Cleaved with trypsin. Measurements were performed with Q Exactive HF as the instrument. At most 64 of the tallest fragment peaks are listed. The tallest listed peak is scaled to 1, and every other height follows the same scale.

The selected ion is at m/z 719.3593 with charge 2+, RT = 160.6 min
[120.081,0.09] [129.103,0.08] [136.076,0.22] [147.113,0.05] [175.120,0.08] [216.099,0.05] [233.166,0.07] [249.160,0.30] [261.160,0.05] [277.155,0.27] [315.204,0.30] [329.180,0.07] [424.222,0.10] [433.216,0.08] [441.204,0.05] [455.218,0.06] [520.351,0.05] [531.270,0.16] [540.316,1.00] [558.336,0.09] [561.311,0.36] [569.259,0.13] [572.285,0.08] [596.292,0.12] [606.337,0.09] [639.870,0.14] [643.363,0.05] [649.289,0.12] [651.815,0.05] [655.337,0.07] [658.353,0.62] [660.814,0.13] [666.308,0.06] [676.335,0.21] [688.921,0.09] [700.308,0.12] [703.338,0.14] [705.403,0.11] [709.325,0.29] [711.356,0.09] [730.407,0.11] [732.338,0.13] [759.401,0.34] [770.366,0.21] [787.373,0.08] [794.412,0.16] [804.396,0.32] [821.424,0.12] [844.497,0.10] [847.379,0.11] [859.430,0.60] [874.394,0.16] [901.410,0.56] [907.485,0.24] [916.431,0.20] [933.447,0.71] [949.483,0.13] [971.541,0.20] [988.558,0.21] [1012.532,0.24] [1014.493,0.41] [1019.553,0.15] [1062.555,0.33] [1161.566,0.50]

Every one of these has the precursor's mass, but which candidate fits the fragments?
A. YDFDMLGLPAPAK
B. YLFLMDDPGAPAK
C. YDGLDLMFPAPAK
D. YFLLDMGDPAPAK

It is B, YLFLMDDPGAPAK. Matches among the b and y ions: 3 for A, 10 for B, 2 for C and 6 for D.

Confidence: very strong, 99%
Identified fragments: 120.081 imm. F, 129.103 y1-18, 136.076 imm. Y, 147.113 y1, 249.160 a2, 277.155 b2, 315.204 y3, 424.222 b3, 540.316 y6, 572.285 y11-18(2+), 655.337 y7, 770.366 y8, 901.410 y9, 1014.493 y10, 1161.566 y11